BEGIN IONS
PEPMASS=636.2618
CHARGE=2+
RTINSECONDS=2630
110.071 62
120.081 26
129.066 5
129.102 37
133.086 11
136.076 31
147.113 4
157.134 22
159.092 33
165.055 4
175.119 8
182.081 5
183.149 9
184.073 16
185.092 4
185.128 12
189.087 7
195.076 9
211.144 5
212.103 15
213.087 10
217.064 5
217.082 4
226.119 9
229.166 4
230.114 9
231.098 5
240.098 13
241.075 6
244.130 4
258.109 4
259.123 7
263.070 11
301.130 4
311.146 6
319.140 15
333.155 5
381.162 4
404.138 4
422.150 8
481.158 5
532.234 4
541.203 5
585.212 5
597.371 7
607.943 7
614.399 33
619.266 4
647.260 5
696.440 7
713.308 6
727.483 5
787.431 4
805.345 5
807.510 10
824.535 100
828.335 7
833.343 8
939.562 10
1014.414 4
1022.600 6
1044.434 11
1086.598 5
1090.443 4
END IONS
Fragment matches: 110.071 (immonium H) | 136.076 (immonium Y) | 159.092 (immonium W) | 182.081 (y1) | 230.114 (a2) | 240.098 (b2-H2O) | 258.109 (b2) | 301.130 (y2-H2O) | 319.140 (y2) | 404.138 (y3-H2O) | 422.150 (y3) | 532.234 (internal-KYCH) | 541.203 (b4-H2O) | 585.212 (y4) | 713.308 (y5) | 828.335 (y6) | 833.343 (b6-NH3) | 1014.414 (y7) | 1090.443 (b8)
Sequence: QEWDKYCHY
Chance of being right: 99%
PTMs: none | Calculated monoisotopic mass: 1270.5077 Da | Mass error: +1.1 ppm | Cleavages seen: 7 of 8 | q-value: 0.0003 | Protein match: Squalene synthase (FDFT1, P37268) | Residues: 166-174 | Protein's organism: Homo sapiens | Precursor neutral mass: 1270.509 Da | Order taken from the database: Q1-E2

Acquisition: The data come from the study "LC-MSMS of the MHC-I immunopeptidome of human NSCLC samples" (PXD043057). Sample organism: Homo sapiens. Experimental condition: material: lung tumor tissue; clinical group: non-small cell lung carcinoma; extract: MHC class I immunoprecipitation (W6/32), eluted peptides. Protease digestion: not performed. The mass spectrometer was orbitrap.